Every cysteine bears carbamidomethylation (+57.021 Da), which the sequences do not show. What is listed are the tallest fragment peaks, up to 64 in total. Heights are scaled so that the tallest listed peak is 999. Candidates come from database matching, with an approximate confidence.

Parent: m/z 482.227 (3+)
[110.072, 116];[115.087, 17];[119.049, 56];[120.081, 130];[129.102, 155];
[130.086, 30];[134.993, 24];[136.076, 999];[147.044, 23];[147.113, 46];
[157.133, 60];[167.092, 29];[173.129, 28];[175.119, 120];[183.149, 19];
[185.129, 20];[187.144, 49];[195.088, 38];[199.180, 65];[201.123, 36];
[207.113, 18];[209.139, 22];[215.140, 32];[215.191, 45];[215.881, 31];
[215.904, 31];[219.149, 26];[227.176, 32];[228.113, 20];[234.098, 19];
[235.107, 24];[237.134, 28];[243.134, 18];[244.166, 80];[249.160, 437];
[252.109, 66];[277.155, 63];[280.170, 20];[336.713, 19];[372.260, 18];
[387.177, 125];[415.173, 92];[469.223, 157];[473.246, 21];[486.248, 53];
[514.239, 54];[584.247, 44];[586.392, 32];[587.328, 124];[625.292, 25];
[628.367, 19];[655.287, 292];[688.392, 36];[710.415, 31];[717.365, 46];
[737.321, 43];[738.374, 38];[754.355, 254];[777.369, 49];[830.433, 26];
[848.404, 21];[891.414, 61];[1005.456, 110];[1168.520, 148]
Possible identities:
1) YIYGGHVADYMR	99%
Theoretical neutral mass: 1443.6605 Da | Share of listed intensity explained: 61% | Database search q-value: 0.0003 | Order taken from the database: Y1-I2, Y10-M11
Assigned peaks:
ion	m/z
y1 +R	175.119
y3 +YM	469.223
y4 +D	584.247
y5 +A	655.287
y6 +V	754.355
y7 +H	891.414
y9 +GG	1005.456
y10 +Y	1168.520
b2 +YI	277.155
a2	249.160
GH-CO internal	167.092
GH internal	195.088
HV-CO internal	209.139
HV internal	237.134
GGH internal	252.109
YGGH internal	415.173
imm(H)	110.072
imm(Y)	136.076

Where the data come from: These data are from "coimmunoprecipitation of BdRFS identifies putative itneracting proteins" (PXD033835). The specimen is from Brachypodium distachyon. Experimental condition: material: leaf; health: healthy; extract: co-immunoprecipitation eluate, in-gel trypsin digest. Proteins were cut into peptides with trypsin. MS/MS acquired on Q Exactive HF. Processing: isotope clusters collapsed and converted to charge 1; other peaks left as measured.